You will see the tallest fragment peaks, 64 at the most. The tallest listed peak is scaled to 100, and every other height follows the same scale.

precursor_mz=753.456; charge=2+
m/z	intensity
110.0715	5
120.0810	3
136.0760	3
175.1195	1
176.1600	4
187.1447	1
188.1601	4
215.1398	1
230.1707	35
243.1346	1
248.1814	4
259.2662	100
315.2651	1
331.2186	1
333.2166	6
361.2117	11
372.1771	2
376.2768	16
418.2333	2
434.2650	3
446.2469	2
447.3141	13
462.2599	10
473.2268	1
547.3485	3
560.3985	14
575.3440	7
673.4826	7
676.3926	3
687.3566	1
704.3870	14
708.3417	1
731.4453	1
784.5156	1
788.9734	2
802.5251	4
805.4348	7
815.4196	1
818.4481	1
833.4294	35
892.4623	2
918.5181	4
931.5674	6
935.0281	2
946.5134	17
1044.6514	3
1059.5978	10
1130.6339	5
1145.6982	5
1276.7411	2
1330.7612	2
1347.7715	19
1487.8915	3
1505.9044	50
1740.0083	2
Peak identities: y1+ 376.28, y2+ 447.31, y3+ 560.40, y4+ 673.48, y5+ 802.53, y6+ 931.57, y7+ 1044.65, y8+ 1145.70, b1+ 361.21, b2+ 462.26, b3+ 575.34, b4+ 704.39, b5+ 833.43, b6+ 946.51, b7+ 1059.60, b8+ 1130.63, y5-H2O+ 784.52, b5-H2O+ 815.42, a1+ 333.22, a2+ 434.27, a3+ 547.35, a4+ 676.39, a5+ 805.43, a6+ 918.52, parent+ 1505.90, internal-TL-CO 187.14, internal-TL 215.14, internal-LE 243.13, internal-LEE 372.18, internal-TLEE 473.23, cleaved tag 230.17
Peptide: (tmt)-MTLEEILAK(tmt)
Certainty: 0.99
Molecular formula: C62[13C]8H122N12[15N]2O19S | Theoretical neutral mass: 1504.8940 Da | Share of listed intensity explained: 64% | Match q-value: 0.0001 | Organism: Bacillus subtilis

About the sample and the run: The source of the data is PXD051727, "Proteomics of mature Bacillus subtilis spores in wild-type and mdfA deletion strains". The sample under study is from Bacillus subtilis PY79. Sample conditions: strain: PY79; material: mature spores; extract: high pH reversed-phase peptide fraction; fraction: 5. Digestion was done with trypsin. These spectra were measured on Orbitrap Fusion.